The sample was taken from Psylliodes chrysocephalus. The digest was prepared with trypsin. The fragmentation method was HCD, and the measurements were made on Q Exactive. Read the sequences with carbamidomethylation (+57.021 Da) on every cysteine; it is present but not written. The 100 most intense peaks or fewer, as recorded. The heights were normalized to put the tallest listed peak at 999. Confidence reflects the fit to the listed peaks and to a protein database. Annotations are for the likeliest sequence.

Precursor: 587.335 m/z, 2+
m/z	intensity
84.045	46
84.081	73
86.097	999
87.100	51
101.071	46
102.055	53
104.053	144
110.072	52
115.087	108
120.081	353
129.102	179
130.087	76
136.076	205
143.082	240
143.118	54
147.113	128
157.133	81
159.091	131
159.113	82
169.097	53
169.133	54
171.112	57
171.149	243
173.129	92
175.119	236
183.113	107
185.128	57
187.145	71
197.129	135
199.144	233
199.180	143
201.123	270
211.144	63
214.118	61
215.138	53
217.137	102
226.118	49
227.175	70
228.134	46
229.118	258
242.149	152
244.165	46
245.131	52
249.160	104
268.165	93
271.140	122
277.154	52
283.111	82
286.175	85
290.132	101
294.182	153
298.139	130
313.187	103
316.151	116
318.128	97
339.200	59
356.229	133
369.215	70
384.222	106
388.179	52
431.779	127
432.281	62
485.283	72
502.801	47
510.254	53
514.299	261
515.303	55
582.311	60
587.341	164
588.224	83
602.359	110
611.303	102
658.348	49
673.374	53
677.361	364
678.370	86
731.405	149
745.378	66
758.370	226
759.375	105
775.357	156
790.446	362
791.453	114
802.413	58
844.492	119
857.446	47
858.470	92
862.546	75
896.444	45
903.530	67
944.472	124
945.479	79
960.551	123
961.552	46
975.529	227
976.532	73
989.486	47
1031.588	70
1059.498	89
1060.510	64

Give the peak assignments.
| m/z | ion |
|---|---|
| 175.119 | y1 +R |
| 514.299 | y4 +PLE |
| 677.361 | y5 +Y |
| 790.446 | y6 +L |
| 903.530 | y7 +L |
| 960.551 | y8 +G |
| 1031.588 | y9 +A |
| 143.082 | b2 +AA |
| 214.118 | b3 +A |
| 271.140 | b4 +G |
| 384.222 | b5 +L |
| 115.087 | a2 |
| 356.229 | a5 |
| 242.149 | int(AGL) |
| 313.187 | int(AAGL) |
| 84.045 | Imm-E-H2O |
| 86.097 | Imm-L/I |
| 102.055 | Imm-E |
| 136.076 | Imm-Y |
| 87.100 | Imm-L/I isotope |
| 515.303 | y4 isotope |
| 678.370 | y5 isotope |
| 791.453 | y6 isotope |
| 961.552 | y8 isotope |

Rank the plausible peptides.
AAAGLLYPLER, probability 0.99

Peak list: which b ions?
b2, b3, b4 and b5.

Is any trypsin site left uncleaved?
There are none.

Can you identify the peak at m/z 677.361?
The ion y5 accounts for m/z 677.361: the last 5 residues (YPLER), charge 1+.

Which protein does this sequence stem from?
FACT complex subunit SSRP1 (PSYICH_LOCUS5104, A0A9P0CPI6), residues 347 to 357.